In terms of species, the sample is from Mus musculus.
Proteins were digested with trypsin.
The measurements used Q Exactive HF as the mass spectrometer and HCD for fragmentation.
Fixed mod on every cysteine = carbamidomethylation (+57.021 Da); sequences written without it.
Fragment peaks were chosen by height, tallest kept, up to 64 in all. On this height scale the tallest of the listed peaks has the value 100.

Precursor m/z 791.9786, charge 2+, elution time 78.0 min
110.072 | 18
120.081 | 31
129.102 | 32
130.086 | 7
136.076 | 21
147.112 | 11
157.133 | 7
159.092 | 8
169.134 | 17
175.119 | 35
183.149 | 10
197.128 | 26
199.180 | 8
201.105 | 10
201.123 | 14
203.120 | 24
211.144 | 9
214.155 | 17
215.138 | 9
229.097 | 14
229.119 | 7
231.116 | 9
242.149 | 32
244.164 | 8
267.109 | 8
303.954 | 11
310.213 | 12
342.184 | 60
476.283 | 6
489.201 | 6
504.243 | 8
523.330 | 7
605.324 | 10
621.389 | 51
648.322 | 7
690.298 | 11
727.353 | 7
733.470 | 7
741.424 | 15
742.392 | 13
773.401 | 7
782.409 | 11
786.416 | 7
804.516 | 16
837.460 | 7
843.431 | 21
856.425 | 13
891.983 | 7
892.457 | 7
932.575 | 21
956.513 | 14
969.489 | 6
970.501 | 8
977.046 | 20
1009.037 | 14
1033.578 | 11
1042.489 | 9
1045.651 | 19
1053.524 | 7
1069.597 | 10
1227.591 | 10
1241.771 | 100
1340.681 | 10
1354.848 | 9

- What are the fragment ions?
  y(1) +R: 175.119
y(6): 733.470
y(7) +A: 804.516
y(8) +Q: 932.575
y(9) +I: 1045.651
y(9)(2+): 523.330
y(11) +PV: 1241.771
y(11)(2+): 621.389
y(12) +I: 1354.848
b(2) +MP: 229.097
b(3) +I: 342.184
a(2): 201.105
internal-IPV: 310.213
Imm-F: 120.081

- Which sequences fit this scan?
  {"MPIPVIQAFGILKR": "high"}